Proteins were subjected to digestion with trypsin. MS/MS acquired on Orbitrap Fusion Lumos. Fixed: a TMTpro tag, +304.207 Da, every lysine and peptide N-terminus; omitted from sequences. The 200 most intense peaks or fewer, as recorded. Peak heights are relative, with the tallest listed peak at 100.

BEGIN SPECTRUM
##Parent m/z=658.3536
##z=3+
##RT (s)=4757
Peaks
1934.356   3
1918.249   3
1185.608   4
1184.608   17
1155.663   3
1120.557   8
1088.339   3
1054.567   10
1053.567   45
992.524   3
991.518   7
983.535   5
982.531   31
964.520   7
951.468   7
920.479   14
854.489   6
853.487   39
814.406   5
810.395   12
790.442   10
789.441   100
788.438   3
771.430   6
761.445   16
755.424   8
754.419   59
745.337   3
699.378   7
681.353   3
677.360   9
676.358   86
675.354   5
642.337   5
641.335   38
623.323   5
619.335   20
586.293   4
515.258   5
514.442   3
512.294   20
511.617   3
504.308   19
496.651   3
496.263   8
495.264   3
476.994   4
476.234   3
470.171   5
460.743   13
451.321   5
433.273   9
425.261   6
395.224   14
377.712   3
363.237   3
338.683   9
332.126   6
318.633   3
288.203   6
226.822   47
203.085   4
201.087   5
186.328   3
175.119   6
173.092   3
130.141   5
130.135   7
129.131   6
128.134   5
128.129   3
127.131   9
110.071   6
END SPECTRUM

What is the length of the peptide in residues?
The peptide has 16 residues.

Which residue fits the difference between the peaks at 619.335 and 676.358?
It works out to 57.023, which fits glycine (G) (residue mass 57.021).

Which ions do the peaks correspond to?
175.119: y1 +R | 288.203: y2 +I | 425.261: y3 +H | 512.294: y4 +S | 641.335: y5 +E | 754.419: y6 +L | 377.712: y6^2 | 853.487: y7 +V | 982.531: y8 +E | 1053.567: y9 +A | 1184.608: y10 +M | 433.273: b2 +GA | 504.308: b3 +A | 619.335: b4 +N(deam) | 676.358: b5 +G | 789.441: b6 +L | 920.479: b7 +M | 991.518: b8 +A | 1120.557: b9 +E | 495.264: y4-NH3 | 623.323: y5-H2O | 964.520: y8-H2O | 771.430: b6-H2O | 761.445: a6 | 173.092: internal AE-CO | 201.087: internal AE | 203.085: internal MA | 332.126: internal MAE | 110.071: H immonium | 127.131: reporter ion | 128.129: reporter ion | 128.134: reporter ion | 129.131: reporter ion | 130.135: reporter ion | 130.141: reporter ion | 642.337: y5 13C | 677.360: b5 13C | 755.424: y6 13C | 790.442: b6 13C | 854.489: y7 13C | 983.535: y8 13C | 992.524: b8 13C | 1054.567: y9 13C | 1185.608: y10 13C

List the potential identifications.
GAAN(deam)GLMAEVLESHIR, almost certain, 99%

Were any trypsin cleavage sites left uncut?
No.

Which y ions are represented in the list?
y1, y2, y3, y4, y5, y6, y7, y8, y9 and y10.

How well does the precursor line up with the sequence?
m/z calculated: 658.3530. Resulting error: +0.9 ppm.

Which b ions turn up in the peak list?
b2, b3, b4, b5, b6, b7, b8 and b9.